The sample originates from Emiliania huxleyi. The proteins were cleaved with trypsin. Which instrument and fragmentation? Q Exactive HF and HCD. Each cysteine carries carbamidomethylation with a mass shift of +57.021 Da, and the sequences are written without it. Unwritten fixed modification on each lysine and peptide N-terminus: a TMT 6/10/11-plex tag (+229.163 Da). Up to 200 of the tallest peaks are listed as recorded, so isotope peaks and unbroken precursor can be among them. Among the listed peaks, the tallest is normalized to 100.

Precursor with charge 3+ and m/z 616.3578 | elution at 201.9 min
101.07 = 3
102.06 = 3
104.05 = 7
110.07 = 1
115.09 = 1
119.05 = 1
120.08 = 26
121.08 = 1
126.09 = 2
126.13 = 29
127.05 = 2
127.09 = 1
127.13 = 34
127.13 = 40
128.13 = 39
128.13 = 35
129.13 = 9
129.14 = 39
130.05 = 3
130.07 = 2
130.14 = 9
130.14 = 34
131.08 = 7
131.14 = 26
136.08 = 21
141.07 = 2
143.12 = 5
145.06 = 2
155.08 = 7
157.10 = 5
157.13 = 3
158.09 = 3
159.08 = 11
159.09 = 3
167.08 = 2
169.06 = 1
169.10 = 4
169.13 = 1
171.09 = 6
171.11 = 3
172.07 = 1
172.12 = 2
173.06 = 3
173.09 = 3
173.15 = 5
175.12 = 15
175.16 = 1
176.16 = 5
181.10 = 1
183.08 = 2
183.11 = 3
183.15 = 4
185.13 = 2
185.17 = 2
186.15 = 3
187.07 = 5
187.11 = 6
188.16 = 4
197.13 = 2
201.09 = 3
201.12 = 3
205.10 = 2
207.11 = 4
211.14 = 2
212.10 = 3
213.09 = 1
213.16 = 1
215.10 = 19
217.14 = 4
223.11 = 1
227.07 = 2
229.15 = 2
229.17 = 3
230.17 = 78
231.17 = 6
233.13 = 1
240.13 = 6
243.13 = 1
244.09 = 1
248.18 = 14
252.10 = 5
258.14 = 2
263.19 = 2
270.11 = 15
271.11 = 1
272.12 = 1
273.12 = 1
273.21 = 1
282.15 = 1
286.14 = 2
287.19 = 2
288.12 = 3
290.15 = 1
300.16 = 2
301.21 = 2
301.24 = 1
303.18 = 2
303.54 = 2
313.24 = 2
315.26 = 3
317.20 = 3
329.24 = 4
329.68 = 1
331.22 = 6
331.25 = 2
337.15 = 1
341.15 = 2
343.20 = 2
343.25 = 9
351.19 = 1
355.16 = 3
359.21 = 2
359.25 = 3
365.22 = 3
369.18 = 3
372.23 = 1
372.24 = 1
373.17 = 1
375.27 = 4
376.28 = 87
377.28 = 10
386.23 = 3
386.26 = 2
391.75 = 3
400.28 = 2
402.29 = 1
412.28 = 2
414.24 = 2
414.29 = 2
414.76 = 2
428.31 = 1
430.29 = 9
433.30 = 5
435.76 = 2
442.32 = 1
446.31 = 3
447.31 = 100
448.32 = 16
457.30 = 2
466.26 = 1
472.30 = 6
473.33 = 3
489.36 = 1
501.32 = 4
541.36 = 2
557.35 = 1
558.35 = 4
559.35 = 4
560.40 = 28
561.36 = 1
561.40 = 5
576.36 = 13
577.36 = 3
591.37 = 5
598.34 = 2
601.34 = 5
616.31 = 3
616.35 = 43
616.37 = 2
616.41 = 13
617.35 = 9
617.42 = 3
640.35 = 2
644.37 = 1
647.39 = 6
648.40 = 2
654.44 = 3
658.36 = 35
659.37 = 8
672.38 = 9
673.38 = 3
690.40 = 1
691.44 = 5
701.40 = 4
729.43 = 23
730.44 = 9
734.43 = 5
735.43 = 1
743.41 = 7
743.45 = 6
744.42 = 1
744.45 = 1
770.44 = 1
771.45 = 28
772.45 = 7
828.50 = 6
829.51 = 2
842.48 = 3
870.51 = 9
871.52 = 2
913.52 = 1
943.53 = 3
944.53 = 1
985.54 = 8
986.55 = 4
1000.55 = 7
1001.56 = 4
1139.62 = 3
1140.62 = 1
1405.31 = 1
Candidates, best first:
1. TVADLVDGLSAEAK - very strong, 99%
Modifications: only the fixed ones
Elemental formula: C75[13C]8H141N17[15N]2O27
Calculated mass: 1846.0453 Da
Mass error: +3.4 ppm
Cleavages seen: 12 of 13
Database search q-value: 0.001
Neutral mass: 1846.052 Da
Labelled peaks:
E immonium 102.06
reporter ion 126.13
reporter ion 127.13
reporter ion 127.13
reporter ion 128.13
reporter ion 128.13
reporter ion 129.13
reporter ion 129.14
reporter ion 130.14
reporter ion 130.14
reporter ion 131.14
whole tag 230.17
whole tag isotope 231.17
int GLS-H2O 240.13
int GLS 258.14
int SAE-H2O 270.11
int SAE-H2O isotope 271.11
int VDG 272.12
int VAD 286.14
int SAE 288.12
int ADL 300.16
b1 331.22
y1-NH3 359.25
int DGLS 373.17
y1 376.28
y1 isotope 377.28
a2 402.29
b2-H2O 412.28
b2 430.29
y2 447.31
y2 isotope 448.32
a3 473.33
b3 501.32
y3-H2O 558.35
y3 576.36
y3 isotope 577.36
b4-H2O 598.34
y4 647.39
y4 isotope 648.40
b5 729.43
b5 isotope 730.44
y5 734.43
y5 isotope 735.43
b6 828.50
b6 isotope 829.51
b7 943.53
b7 isotope 944.53
b8 1000.55
b8 isotope 1001.56